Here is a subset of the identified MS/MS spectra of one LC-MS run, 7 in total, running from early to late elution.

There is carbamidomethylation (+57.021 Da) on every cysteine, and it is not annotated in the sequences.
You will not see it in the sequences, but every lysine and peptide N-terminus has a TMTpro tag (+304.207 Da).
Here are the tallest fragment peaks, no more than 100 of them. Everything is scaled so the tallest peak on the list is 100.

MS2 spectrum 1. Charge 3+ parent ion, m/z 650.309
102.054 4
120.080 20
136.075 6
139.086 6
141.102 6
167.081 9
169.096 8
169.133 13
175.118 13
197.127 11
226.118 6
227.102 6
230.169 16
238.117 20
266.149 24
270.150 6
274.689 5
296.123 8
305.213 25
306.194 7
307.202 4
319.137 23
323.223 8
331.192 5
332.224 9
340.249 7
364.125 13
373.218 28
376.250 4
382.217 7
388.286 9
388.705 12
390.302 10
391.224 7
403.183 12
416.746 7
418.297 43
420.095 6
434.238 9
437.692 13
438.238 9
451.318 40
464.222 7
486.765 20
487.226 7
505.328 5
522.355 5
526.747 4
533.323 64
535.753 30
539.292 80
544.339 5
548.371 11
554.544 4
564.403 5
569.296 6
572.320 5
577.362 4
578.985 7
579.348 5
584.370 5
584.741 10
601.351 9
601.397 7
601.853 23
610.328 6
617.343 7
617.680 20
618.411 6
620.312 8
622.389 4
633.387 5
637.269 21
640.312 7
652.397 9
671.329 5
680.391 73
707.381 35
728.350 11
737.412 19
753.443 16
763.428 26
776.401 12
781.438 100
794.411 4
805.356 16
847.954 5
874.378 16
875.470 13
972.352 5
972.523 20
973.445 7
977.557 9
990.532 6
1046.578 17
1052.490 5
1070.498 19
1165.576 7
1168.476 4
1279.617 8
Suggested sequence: IDFTPVS(ph)PAPS(ph)PTR
Match confidence: almost certain
Other contenders: none
Elemental formula: C75[13C]7H132N18[15N]2O30P2; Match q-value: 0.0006; Precursor neutral mass: 1947.905 Da; Stretches of unproven order: P5-V6, P8-A9, P10-S11, P12-T13
Fragment assignments: 781.44: b4; 539.29: y5-H3PO4; 680.39: b3; 533.32: b2; 418.30: b1; 707.38: y7-H3PO4; 535.75: y10-H3PO4^2+; 373.22: y3; 763.43: b4-H2O; 305.21: cleaved tag; 266.15: int. PAP; 319.14: y5^2+; 637.27: y5; 120.08: F immonium; 1070.50: y10-H3PO4; 1046.58: b7-H3PO4; 753.44: a4; 874.38: y8-H3PO4; 805.36: y7; 169.13: int. PV-CO; 437.69: y8-H3PO4^2+; 175.12: y1; 364.13: int. PVS(ph); 403.18: y7^2+; 197.13: int. PV; 584.74: y10^2+; 390.30: a1; 652.40: a3; 977.56: b6; 169.10: int. PA; 487.23: y9-H3PO4^2+; 973.45: y9-H3PO4; 610.33: y6-H3PO4; 270.15: y5-H3PO4^2+; 141.10: int. PA-CO; 505.33: a2; 972.35: y8; 1168.48: y10

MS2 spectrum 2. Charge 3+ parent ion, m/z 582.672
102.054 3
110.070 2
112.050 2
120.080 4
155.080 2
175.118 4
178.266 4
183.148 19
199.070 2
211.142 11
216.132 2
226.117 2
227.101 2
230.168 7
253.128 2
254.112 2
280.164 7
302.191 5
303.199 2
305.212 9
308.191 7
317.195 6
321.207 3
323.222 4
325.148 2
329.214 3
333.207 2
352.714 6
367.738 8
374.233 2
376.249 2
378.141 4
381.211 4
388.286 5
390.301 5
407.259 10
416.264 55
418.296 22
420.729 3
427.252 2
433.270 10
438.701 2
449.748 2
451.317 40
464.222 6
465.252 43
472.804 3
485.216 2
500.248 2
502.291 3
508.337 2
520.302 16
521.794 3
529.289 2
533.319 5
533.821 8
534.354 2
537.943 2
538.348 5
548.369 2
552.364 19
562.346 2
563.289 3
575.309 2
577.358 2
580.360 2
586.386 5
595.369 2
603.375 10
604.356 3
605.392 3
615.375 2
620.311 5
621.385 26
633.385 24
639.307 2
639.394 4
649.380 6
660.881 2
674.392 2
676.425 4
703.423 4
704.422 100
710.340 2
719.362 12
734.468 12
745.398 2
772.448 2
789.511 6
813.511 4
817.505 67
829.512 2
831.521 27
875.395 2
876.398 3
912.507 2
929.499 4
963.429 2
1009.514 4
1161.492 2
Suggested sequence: QSLALPLS(ph)TK
Match confidence: almost certain
Other contenders: none
Elemental formula: C63[13C]14H135N14[15N]4O24P; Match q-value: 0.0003; Precursor neutral mass: 1744.994 Da; Stretches of unproven order: P6-L7
Fragment assignments: 704.42: b4; 817.51: b5; 416.26: y5-H3PO4^2+; 465.25: y5^2+; 451.32: y1; 831.52: y5-H3PO4; 621.39: y3-H3PO4; 633.39: b3; 183.15: int. LP-CO; 552.36: y2; 520.30: b2; 734.47: y4-H3PO4; 719.36: y3; 211.14: int. LP; 433.27: b1; 305.21: cleaved tag; 367.74: y4-H3PO4^2+; 789.51: a5; 378.14: int. PLS(ph); 929.50: y5; 676.43: a4; 521.79: y6^2+; 502.29: b2-H2O; 605.39: a3; 472.80: y6-H3PO4^2+; 615.38: b3-H2O; 534.35: y2-H2O

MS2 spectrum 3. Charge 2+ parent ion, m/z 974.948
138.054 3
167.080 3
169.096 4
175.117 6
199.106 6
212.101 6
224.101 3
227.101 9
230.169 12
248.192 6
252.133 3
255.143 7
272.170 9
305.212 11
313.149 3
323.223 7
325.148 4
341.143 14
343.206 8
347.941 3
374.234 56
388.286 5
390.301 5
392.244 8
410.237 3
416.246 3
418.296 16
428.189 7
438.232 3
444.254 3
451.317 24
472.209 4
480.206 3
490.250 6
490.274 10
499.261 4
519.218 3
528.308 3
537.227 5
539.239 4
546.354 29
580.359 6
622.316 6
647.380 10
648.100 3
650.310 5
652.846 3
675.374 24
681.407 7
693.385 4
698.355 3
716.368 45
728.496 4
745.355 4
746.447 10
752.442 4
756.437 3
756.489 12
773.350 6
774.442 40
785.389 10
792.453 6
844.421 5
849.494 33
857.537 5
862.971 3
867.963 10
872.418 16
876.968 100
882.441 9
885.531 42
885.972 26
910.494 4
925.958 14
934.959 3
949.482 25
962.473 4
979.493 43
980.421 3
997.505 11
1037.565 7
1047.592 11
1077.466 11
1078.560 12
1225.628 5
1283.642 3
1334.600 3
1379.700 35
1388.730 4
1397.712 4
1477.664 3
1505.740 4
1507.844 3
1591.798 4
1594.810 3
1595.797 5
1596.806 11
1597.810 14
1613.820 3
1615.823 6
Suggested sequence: S(ph)PGFVPPS(ph)PEFAPR
Match confidence: almost certain
Other contenders: none
Elemental formula: C78[13C]7H128N18[15N]2O28P2; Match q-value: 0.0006; Precursor neutral mass: 1947.881 Da; Stretches of unproven order: P2-F4, P7-S8, P9-E10
Fragment assignments: 716.37: y6; 979.49: y9-H3PO4; 774.44: b5-H3PO4; 1379.70: y13-H3PO4; 675.37: b4-H3PO4; 872.42: b5; 925.96: parent-H3PO4^2+; 1078.56: y10-H3PO4; 305.21: cleaved tag; 1077.47: y9; 785.39: y7-H3PO4; 490.27: y4; 272.17: y2; 882.44: y8-H3PO4; 343.21: y3; 255.14: y2-NH3; 773.35: b4; 490.25: y9-H3PO4^2+; 175.12: y1; 844.42: a5; 1225.63: y11-H3PO4; 745.36: a4; 472.21: b1; 539.24: y9^2+; 1477.66: y13; 980.42: y8; 698.36: y6-H2O; 528.31: b3-H3PO4

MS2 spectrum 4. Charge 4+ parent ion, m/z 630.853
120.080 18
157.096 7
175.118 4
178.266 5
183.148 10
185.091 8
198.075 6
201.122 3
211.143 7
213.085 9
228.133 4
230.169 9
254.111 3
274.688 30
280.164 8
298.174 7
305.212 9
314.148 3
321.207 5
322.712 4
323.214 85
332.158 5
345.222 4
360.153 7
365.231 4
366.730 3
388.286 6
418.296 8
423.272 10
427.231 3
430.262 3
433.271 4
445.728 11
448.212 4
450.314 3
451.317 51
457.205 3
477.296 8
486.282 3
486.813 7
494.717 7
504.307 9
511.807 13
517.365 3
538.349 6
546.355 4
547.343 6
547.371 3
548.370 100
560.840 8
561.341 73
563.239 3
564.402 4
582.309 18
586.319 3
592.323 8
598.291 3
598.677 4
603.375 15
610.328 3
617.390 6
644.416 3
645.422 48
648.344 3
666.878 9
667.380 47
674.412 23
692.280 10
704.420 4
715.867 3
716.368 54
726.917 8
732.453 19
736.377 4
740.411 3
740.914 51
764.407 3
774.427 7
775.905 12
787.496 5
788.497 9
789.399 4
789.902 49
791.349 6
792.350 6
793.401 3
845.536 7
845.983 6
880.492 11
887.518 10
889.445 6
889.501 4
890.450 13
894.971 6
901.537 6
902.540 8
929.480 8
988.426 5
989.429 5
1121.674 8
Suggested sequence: SKES(ph)VPDFPLSPPK
Match confidence: highly likely
Other contenders: S(ph)KESVPDFPLSPPK [less likely]
Localization is not certain.
Elemental formula: C94[13C]21H186N19[15N]6O34P; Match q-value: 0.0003; Precursor neutral mass: 2519.383 Da; Stretches of unproven order: S1-E3, S4-V5, P6-D7
Fragment assignments under the best match: 548.37: y2; 323.21: y3^2+; 561.34: b5-H3PO4^2+; 716.37: b7^2+; 740.91: b8-H3PO4^2+; 451.32: y1; 789.90: b8^2+; 645.42: y3; 667.38: b7-H3PO4^2+; 274.69: y2^2+; 732.45: y4; 120.08: F immonium; 511.81: b4-H3PO4^2+; 423.27: y5^2+; 183.15: int. PL-CO; 213.09: int. PD; 305.21: cleaved tag; 280.16: int. PLS-H2O; 1121.67: b5-H3PO4; 477.30: b3^2+; 929.48: b11-H2O^2+; 185.09: int. SP; 157.10: int. SP-CO; 298.17: int. PLS; 845.54: y5; 211.14: int. PL; 360.15: int. PDF; 845.98: b10-H3PO4^2+; 894.97: b10^2+; 889.50: b11-H3PO4^2+; 201.12: int. LS; 457.21: int. PDFP; 610.33: b5^2+; 366.73: y4^2+

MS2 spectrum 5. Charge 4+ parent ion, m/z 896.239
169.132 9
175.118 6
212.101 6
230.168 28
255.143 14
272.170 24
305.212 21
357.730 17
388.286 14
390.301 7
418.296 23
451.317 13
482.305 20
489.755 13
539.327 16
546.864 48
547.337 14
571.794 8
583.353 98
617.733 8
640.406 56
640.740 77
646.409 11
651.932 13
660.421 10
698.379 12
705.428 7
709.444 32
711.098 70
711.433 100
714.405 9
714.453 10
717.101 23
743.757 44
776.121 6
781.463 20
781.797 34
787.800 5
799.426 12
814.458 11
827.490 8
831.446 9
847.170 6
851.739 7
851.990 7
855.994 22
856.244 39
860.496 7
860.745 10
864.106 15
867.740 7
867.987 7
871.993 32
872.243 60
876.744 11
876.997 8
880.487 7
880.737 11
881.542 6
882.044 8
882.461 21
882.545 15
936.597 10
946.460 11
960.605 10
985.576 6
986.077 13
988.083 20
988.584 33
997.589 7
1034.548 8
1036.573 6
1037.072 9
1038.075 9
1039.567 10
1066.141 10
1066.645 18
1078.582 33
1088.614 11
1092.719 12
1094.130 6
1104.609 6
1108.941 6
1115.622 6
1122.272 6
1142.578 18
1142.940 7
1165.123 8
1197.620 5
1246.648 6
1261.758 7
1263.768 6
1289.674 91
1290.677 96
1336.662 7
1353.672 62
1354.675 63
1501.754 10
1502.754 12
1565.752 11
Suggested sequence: LELKPIDKS(ph)PDPNPVM(ox)TDTPIPR
Match confidence: almost certain
Other contenders: none
Elemental formula: C138[13C]21H265N32[15N]6O49PS; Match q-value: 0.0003; Precursor neutral mass: 3580.927 Da; Stretches of unproven order: P5-I6, K8-S9, P10-D11, P12-N13, P14-V15, P20-I21
Fragment assignments: 583.35: y5; 1290.68: y12-CH4SO isotope; 1289.67: y12-CH4SO; 1354.68: y12 isotope; 1353.67: y12; 546.86: b4^2+; 743.76: b11^3+; 1078.58: y10-CH4SO; 709.44: b7^2+; 272.17: y2; 418.30: b1; 882.46: y8-CH4SO; 305.21: cleaved tag; 482.31: y4; 1142.58: y10; 1066.65: b11-H3PO4^2+ isotope; 547.34: b2; 255.14: y2-NH3; 651.93: b6^2+; 799.43: y7; 1092.72: b4; 1502.75: y14-CH4SO isotope; 698.38: y6; 1565.75: y14; 946.46: y8; 1066.14: b11-H3PO4^2+; 660.42: b3; 1501.75: y14-CH4SO; 571.79: y10^2+; 390.30: a1; 175.12: y1

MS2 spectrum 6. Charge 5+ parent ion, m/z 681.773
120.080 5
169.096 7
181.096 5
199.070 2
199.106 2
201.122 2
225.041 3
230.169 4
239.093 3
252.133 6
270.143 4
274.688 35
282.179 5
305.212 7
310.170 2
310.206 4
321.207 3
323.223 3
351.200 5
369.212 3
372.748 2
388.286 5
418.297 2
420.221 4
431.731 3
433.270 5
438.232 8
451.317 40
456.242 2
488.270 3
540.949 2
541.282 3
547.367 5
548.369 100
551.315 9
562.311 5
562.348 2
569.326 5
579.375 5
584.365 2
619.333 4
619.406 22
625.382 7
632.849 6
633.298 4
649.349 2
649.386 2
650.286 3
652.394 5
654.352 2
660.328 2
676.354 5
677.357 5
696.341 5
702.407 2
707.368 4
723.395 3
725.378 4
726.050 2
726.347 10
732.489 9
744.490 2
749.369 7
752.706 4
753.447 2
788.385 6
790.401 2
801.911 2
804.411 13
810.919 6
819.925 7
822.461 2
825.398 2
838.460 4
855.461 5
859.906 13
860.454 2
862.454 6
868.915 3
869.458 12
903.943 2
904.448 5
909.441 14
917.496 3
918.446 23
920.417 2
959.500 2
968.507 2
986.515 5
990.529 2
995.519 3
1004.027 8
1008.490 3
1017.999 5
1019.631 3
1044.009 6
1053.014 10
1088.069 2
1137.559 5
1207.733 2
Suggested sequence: QEGGQIS(ph)PNRPTSVPTAPALSSIIAPK
Match confidence: almost certain
Other contenders: none
Elemental formula: C134[13C]14H249N36[15N]4O48P; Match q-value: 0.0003; Precursor neutral mass: 3403.829 Da; Stretches of unproven order: S7-R10, P11-T12, P15-A17, P18-L20, S21-I23
Fragment assignments: 548.37: y2; 451.32: y1; 274.69: y2^2+; 918.45: b14^2+; 619.41: y3; 909.44: b14-H2O^2+; 859.91: b13-H2O^2+; 804.41: b5; 869.46: b14-H3PO4^2+; 726.35: b10^2+; 1053.01: b17^2+; 732.49: y4; 551.32: int. PTAPAL; 1004.03: b17-H3PO4^2+; 438.23: int. PTAPA; 169.10: int. AP; 819.93: b13-H3PO4^2+; 305.21: cleaved tag; 252.13: int. PTA-H2O; 1044.01: b17-H2O^2+; 181.10: int. PT-H2O; 562.31: b2; 986.52: b7-H3PO4; 433.27: b1; 677.36: b10-H3PO4^2+; 569.33: int. PALSSI; 282.18: int. PAL; 676.35: b4; 310.21: y3^2+; 619.33: b3; 270.14: int. PTA; 369.21: int. VPTA; 868.92: b13^2+; 1008.49: b16-H2O^2+; 917.50: b6; 1019.63: y7; 825.40: b12^2+; 199.11: int. PT; 201.12: int. LS; 456.24: int. PALSS; 968.51: b16-H3PO4^2+; 1088.07: b19-H3PO4^2+

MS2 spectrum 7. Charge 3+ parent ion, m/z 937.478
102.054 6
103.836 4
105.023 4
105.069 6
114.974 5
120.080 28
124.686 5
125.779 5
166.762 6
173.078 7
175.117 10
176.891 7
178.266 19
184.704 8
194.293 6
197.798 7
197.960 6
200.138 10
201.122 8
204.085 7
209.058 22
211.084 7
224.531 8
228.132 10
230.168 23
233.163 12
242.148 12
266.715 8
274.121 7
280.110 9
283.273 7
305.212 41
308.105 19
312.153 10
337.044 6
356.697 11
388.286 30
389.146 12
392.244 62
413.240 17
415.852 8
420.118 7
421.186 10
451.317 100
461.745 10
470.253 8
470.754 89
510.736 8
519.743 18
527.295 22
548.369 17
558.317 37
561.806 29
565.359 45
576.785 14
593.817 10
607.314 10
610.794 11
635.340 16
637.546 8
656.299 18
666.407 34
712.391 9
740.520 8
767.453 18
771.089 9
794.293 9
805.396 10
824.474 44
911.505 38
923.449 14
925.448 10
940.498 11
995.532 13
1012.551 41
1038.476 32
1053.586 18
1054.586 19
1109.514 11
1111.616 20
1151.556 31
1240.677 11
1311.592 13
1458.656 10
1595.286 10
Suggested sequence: SPS(ph)PGLDLCFIQVTSGTTNK
Match confidence: highly likely
Other contenders: none
Elemental formula: C107[13C]14H199N26[15N]4O41PS; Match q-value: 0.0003; Precursor neutral mass: 2809.412 Da; Stretches of unproven order: P2-S3, P4-L6, I11-Q12
Fragment assignments: 451.32: y1; 392.24: b1; 565.36: y2; 824.47: y5; 305.21: cleaved tag; 1012.55: y7; 911.51: y6; 558.32: b3-H3PO4; 666.41: y3; 1038.48: b7; 1151.56: b8; 120.08: F immonium; 1111.62: y8; 308.11: int. CF; 1054.59: b8-H3PO4 isotope; 767.45: y4; 1053.59: b8-H3PO4; 656.30: b3; 923.45: b6; 995.53: y7-NH3; 1311.59: b9; 242.15: int. IQ; 389.15: int. DLC; 940.50: b7-H3PO4; 421.19: int. LCF; 1458.66: b10; 228.13: int. QV; 200.14: int. QV-CO; 280.11: int. CF-CO; 712.39: b5-H3PO4; 201.12: int. VT; 274.12: int. LC

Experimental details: TMT-labelled peptides enriched for phosphopeptides (pS/pT/pY), fractionated, analysed by LC-MS with a 180 min gradient. Recorded for this sample: fraction: 6. Proteolysis: trypsin. The experiment used HCD for fragmentation.